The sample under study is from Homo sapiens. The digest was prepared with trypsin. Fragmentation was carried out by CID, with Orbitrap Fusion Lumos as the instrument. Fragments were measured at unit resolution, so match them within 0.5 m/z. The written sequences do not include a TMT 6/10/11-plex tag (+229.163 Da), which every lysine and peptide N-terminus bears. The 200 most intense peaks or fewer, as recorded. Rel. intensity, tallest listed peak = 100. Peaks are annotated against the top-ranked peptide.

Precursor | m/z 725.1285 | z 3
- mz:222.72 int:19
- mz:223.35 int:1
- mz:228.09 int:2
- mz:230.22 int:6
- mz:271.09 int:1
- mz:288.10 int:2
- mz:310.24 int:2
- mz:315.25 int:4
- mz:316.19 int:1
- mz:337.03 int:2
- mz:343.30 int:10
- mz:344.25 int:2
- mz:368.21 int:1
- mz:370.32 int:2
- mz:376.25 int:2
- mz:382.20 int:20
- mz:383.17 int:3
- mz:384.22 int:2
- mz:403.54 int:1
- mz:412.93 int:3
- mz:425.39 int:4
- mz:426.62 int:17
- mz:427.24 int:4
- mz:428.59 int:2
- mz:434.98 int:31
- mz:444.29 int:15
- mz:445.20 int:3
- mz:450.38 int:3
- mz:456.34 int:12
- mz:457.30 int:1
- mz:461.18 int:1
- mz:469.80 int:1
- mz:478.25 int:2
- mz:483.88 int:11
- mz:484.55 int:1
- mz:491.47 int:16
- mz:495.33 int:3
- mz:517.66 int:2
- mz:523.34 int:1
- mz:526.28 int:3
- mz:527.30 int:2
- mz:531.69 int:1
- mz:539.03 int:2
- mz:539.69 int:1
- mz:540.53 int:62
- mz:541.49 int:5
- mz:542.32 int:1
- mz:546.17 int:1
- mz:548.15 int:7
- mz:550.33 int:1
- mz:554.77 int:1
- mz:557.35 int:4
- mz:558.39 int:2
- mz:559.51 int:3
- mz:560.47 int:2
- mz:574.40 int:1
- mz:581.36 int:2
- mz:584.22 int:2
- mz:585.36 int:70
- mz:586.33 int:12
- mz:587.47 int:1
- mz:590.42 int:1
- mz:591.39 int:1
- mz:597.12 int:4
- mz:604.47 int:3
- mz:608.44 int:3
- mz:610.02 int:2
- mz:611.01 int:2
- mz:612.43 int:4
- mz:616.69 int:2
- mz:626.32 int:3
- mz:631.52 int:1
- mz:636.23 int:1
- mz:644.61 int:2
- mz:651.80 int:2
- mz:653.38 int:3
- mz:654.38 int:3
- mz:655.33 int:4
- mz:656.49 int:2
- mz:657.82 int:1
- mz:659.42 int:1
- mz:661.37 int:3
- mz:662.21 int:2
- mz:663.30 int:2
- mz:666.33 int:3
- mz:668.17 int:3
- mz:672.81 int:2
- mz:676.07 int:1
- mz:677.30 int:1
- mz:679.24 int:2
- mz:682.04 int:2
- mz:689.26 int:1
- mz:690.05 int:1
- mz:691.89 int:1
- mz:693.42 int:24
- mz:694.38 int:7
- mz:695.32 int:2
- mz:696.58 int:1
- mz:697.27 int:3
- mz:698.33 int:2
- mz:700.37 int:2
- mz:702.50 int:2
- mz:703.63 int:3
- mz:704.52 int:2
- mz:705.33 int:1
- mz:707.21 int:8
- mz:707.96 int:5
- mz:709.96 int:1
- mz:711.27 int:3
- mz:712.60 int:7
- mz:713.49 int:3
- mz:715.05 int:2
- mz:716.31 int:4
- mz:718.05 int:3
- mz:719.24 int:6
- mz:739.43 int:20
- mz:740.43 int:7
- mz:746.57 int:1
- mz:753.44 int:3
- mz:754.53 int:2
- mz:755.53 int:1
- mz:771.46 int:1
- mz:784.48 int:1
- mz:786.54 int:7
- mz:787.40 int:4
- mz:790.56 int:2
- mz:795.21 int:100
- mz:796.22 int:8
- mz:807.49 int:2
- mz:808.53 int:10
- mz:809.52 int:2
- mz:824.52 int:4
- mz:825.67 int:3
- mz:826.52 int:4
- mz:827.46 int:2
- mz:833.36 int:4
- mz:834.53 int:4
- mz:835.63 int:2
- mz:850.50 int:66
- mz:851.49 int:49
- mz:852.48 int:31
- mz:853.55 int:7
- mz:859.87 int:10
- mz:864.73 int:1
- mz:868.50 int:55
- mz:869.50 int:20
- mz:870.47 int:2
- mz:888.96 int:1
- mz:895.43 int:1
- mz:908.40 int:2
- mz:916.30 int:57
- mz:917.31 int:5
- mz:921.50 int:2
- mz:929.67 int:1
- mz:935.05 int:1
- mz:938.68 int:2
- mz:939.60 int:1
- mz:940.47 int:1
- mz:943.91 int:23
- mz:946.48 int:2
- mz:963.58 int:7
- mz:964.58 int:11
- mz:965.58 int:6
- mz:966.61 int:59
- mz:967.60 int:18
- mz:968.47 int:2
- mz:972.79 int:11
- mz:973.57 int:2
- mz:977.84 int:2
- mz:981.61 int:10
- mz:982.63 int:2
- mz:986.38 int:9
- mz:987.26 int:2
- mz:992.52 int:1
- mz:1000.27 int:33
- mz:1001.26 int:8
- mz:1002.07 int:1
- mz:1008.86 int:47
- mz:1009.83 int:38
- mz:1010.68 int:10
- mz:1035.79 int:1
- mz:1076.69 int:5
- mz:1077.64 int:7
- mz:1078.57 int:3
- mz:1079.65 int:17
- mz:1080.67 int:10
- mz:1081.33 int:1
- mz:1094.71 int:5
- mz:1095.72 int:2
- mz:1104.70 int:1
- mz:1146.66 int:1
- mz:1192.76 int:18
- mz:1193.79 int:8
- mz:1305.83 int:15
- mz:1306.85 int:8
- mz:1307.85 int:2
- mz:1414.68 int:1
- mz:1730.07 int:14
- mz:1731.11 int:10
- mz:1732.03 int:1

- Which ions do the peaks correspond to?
  288.10 [y2+], 444.29 [y3+], 222.72 [y3++], 868.50 [y7+], 434.98 [y7++], 981.61 [y8+], 491.47 [y8++], 1094.71 [y9+], 604.47 [y10++], 661.37 [y11++], 718.05 [y12++], 795.21 [y14++], 859.87 [y15++], 916.30 [y16++], 343.30 [b1+], 456.34 [b2+], 585.36 [b3+], 739.43 [b5+], 966.61 [b7+], 483.88 [b7++], 1079.65 [b8+], 540.53 [b8++], 1192.76 [b9+], 1305.83 [b10+], 1730.07 [b14+], 943.91 [b15++], 1000.27 [b16++], 655.33 [y5-NH3+], 753.44 [y6-H2O+], 963.58 [y8-H2O+], 964.58 [y8-NH3+], 1076.69 [y9-H2O+], 1077.64 [y9-NH3+], 834.53 [b6-H2O+], 315.25 [a1+], 557.35 [a3+], 824.52 [a6+], 693.42 [b11-H2O++ or b11-NH3++], 850.50 [y7-H2O+ or y15-H2O++], 445.20 [y3+ 13C], 457.30 [b2+ 13C], 586.33 [b3+ 13C], 656.49 [y5-NH3+ 13C], 740.43 [b5+ 13C], 835.63 [b6-H2O+ 13C], 869.50 [y7+ 13C], 965.58 [y8-NH3+ 13C], 967.60 [b7+ 13C], 982.63 [y8+ 13C], 1078.57 [y9-NH3+ 13C], 1080.67 [b8+ 13C], 1095.72 [y9+ 13C], 1193.79 [b9+ 13C], 1306.85 [b10+ 13C], 1731.11 [b14+ 13C]

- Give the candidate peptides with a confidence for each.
  ILEPGLNILIPVLDRIR
Confidence: high

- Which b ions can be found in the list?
  b1, b2, b3, b5, b7, b8, b9, b10, b14, b15 and b16.

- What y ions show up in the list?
  y2, y3, y7, y8, y9, y10, y11, y12, y14, y15 and y16.

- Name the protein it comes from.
  Stomatin-like protein 2, mitochondrial (STOML2, Q9UJZ1), residues 58 to 74.